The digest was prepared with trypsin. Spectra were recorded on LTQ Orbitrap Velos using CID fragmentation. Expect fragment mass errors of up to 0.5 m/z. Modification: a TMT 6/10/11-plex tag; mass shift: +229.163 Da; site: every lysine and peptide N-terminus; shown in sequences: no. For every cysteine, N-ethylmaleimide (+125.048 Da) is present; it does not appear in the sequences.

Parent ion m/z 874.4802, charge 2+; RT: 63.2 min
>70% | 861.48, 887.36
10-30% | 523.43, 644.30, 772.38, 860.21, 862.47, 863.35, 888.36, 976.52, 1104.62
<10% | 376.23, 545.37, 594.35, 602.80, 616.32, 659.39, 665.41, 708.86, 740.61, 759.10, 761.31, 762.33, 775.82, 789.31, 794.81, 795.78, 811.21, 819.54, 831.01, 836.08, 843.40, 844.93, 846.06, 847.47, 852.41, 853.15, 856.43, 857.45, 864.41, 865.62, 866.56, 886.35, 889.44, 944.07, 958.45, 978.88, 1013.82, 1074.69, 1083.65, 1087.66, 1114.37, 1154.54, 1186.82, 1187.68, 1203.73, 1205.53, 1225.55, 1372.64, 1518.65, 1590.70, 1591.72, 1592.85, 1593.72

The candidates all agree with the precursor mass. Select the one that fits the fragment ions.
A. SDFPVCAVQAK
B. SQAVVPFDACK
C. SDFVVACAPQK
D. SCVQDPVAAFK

D - SCVQDPVAAFK. Totals of matched b and y ions: 4 for A, 4 for B, 2 for C and 17 for D.

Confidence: very high
Annotation: y1+ = 376.23, y2+ = 523.43, y3+ = 594.35, y4+ = 665.41, y6+ = 861.48, y7+ = 976.52, y8+ = 1104.62, y9+ = 1203.73, b2+ = 545.37, b3+ = 644.30, b4+ = 772.38, b5+ = 887.36, b7+ = 1083.65, b8+ = 1154.54, b9+ = 1225.55, b10+ = 1372.64, y7-H2O+ = 958.45, y8-NH3+ = 1087.66, a3+ = 616.32, precursor-H2O++ = 865.62, y6+ isotope = 862.47, b5+ isotope = 888.36